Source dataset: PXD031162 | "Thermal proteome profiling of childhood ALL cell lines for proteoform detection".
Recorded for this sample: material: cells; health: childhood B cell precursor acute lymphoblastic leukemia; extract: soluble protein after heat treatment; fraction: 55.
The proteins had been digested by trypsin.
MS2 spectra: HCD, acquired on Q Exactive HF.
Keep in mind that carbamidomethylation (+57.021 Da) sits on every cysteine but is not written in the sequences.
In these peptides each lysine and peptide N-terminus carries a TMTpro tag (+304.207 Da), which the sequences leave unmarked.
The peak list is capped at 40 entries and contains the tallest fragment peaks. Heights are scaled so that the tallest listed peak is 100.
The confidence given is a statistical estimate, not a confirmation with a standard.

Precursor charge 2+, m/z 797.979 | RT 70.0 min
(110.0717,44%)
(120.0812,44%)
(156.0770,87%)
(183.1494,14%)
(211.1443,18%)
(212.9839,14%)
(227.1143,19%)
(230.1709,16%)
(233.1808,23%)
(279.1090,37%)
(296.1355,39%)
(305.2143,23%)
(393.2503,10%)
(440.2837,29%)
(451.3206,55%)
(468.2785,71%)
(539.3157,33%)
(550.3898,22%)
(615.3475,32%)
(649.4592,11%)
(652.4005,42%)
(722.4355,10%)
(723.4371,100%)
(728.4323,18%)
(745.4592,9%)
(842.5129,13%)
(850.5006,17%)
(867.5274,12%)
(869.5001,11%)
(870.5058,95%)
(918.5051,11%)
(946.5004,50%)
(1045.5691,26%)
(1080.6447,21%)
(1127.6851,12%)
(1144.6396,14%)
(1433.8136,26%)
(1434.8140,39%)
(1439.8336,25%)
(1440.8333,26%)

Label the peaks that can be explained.
y1 +K	451.3206
y2 +V	550.3898
y3 +V	649.4592
y4 +W(diox)	867.5274
y6 +FL	1127.6851
b1 +Y	468.2785
b2 +F	615.3475
b3 +L	728.4323
b4 +W(diox)	946.5004
b5 +V	1045.5691
b6 +V	1144.6396
y4-NH3	850.5006
a1	440.2837
a4	918.5051
Imm-F	120.0812
whole tag	305.2143

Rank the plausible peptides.
YFLW(diox)VVK
Confidence: probable
Competing matches: none